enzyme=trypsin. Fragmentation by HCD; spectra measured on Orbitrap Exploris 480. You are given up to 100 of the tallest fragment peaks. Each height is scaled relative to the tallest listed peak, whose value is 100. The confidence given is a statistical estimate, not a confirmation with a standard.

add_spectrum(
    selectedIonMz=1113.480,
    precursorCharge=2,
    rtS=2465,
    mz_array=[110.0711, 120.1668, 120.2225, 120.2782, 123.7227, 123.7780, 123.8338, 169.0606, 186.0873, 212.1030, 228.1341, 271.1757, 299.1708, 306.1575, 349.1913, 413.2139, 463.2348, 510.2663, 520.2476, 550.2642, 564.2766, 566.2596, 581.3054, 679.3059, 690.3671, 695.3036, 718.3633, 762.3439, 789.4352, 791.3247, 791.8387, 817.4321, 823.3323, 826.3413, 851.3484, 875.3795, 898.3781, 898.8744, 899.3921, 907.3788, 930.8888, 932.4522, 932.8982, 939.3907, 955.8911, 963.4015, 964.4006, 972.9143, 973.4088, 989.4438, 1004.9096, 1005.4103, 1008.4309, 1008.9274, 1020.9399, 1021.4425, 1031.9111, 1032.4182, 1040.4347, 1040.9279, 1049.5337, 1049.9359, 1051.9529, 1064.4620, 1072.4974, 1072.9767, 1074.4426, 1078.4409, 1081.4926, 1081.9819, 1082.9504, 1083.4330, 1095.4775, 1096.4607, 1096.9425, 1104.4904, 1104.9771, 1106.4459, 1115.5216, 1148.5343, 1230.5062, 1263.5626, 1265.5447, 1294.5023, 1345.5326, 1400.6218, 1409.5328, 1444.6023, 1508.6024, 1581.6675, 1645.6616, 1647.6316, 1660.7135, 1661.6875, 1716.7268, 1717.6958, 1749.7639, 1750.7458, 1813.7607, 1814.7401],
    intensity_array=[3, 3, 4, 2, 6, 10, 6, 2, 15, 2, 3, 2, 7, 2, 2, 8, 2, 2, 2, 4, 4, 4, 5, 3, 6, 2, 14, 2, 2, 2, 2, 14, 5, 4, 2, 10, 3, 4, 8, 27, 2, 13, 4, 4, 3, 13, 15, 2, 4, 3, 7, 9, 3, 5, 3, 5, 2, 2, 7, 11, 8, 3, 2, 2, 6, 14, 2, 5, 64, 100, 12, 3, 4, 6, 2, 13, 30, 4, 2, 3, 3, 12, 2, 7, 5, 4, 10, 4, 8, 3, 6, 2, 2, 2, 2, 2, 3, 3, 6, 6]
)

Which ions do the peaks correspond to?
y3 349.1913, y4 463.2348, y5 550.2642, y6 679.3059, y7 826.3413, y8 963.4015, y9 1078.4409, y11 1294.5023, y12 1409.5328, y13 1508.6024, y14 1645.6616, y14 2+ 823.3323, y16 1813.7607, y16 2+ 907.3788, y17 2+ 964.4006, y18 2+ 1020.9399, b2 186.0873, b3 299.1708, b4 413.2139, b5 510.2663, b6 581.3054, b7 718.3633, b8 817.4321, b9 932.4522, b11 1148.5343, b12 1263.5626, b13 1400.6218, b17 2+ 939.3907, b18 2+ 1004.9096, b19 2+ 1040.4347, y7-CH4SO 762.3439, y11-CH4SO 1230.5062, y12-CH4SO 1345.5326, y13-CH4SO 1444.6023, y14-CH4SO 1581.6675, y16-CH4SO 2+ 875.3795, y16-H2O 2+ 898.3781, y16-NH3 2+ 898.8744, y17-NH3 2+ 955.8911, b2-NH3 169.0606, b6-NH3 564.2766, b11-NH3 2+ 566.2596, b19-NH3 2+ 1031.9111, a3 271.1757, a7 690.3671, a8 789.4352, parent-NH3 2+ 1104.9771, internal NP 212.1030, internal NI 228.1341, internal PAH 306.1575, H immonium 110.0711, b18 2+ M+1 1005.4103, y18 2+ M+1 1021.4425, b19-NH3 2+ M+1 1032.4182, b19 2+ M+1 1040.9279

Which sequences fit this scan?
1. ANINPAHVDSEDHM[Oxidation]ESNMAK | confident, 98%

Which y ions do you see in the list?
y3, y4, y5, y6, y7, y8, y9, y11, y12, y13, y14, y16, y17 and y18.

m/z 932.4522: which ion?
What appears at m/z 932.4522 is b9, namely the first 9 residues (ANINPAHVD), charge 1+.